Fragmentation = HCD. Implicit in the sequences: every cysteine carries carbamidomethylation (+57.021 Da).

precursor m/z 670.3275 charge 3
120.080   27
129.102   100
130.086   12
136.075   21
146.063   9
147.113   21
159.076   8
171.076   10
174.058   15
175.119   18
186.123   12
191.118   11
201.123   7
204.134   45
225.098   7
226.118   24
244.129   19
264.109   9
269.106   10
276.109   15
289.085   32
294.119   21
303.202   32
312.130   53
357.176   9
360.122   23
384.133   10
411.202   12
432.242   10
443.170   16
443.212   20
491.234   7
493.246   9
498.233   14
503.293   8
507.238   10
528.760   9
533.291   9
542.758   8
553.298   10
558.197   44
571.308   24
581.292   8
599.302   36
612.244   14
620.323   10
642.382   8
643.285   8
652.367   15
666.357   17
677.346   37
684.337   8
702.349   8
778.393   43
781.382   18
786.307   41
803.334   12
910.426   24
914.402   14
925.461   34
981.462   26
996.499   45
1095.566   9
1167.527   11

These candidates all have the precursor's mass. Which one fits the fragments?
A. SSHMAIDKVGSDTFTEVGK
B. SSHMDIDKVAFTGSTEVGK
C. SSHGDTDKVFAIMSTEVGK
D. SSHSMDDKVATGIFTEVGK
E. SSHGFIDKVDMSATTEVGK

Choose B, SSHMDIDKVAFTGSTEVGK. Ion matches (b and y): 7 for A, 18 for B, 7 for C, 6 for D and 6 for E.

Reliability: 0.99
Annotation: y1 = 147.113, y2 = 204.134, y3 = 303.202, y4 = 432.242, y5 = 533.291, y6 = 620.323, y7 = 677.346, y8 = 778.393, y9 = 925.461, y10 = 996.499, y11 = 1095.566, b3 = 312.130, b4 = 443.170, b5 = 558.197, b7 = 786.307, b8 = 914.402, b9++ = 507.238, b10++ = 542.758, y1-H2O = 129.102, y1-NH3 = 130.086, y2-H2O = 186.123, b3-H2O = 294.119, b9-H2O++ = 498.233, TG internal = 159.076, SH internal = 225.098, DK internal = 244.129, HM internal = 269.106, HMD internal = 384.133, F immonium = 120.080